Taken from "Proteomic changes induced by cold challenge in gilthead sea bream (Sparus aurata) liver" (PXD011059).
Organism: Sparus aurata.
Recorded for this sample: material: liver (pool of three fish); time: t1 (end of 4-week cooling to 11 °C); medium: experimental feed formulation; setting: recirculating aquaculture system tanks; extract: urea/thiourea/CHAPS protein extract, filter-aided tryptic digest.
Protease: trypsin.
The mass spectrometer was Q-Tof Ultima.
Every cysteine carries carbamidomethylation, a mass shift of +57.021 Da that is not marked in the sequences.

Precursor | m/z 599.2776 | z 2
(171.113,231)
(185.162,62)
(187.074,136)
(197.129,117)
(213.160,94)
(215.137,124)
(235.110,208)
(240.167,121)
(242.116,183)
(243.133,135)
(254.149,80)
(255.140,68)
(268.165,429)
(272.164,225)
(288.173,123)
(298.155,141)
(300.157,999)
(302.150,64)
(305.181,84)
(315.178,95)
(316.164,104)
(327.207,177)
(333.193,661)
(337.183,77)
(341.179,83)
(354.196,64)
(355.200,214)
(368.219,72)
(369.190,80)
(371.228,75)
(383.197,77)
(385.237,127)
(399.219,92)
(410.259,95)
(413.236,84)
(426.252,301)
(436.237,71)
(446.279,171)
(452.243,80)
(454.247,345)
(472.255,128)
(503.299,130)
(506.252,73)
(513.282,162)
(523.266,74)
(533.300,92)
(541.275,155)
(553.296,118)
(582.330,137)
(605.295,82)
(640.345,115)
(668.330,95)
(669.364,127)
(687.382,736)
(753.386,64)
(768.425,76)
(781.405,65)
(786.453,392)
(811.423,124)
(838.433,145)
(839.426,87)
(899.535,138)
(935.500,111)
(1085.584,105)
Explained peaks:
y3	305.181
y4	452.243
y5	553.296
y6	668.330
y7	781.405
y8	838.433
y9	935.500
a2	235.110
Putative peptide: DFPGIDTFTGK
Probability correct: 90%
Modified residues: none | Elemental formula: C55H80N12O18 | Precursor mass error: -25.6 ppm | Intensity explained: 9% | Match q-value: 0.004 | Source protein: Flavin-containing monooxygenase (LOC115591440, A0A671V279) | Residues: 160-170 | Order not shown by the fragments: D1-F2, T9-K11